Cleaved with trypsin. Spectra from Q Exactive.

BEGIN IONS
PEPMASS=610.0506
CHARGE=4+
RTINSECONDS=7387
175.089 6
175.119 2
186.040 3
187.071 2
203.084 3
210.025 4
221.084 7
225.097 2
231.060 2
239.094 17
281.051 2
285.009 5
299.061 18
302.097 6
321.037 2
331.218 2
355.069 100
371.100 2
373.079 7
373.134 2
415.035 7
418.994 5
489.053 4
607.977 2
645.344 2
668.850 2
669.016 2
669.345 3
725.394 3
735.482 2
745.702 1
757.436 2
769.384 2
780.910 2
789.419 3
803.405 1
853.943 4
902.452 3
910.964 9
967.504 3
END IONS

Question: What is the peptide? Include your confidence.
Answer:
1. MADDALNEQLEKAQAYISDRR (confident, 99%)

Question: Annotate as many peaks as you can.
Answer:
ion	m/z
a2	175.09
y1	175.12
b2	203.08
y2	331.22
y16 3+	645.34
y11 2+	668.85
y17 3+	669.02
y17 3+ isotope	669.35
y12 2+	725.39
y19 3+	745.70
y20 3+	769.38
y13-NH3 2+	780.91
y13 2+	789.42
y14 2+	853.94
y15-NH3 2+	902.45
y15 2+	910.96
y16 2+	967.50

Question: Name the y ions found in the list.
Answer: y1, y2, y11, y12, y13, y14, y15, y16, y17, y19 and y20.

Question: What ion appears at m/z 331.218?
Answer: The identity of the m/z 331.218 peak is y2: the last 2 residues (RR), charge 1+.

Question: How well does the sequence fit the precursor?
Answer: Error +1.2 ppm vs. calculated m/z 610.0499.

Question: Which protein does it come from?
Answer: DNA-directed RNA polymerase subunit beta (rpoB, Q51561), residues 1019 to 1039.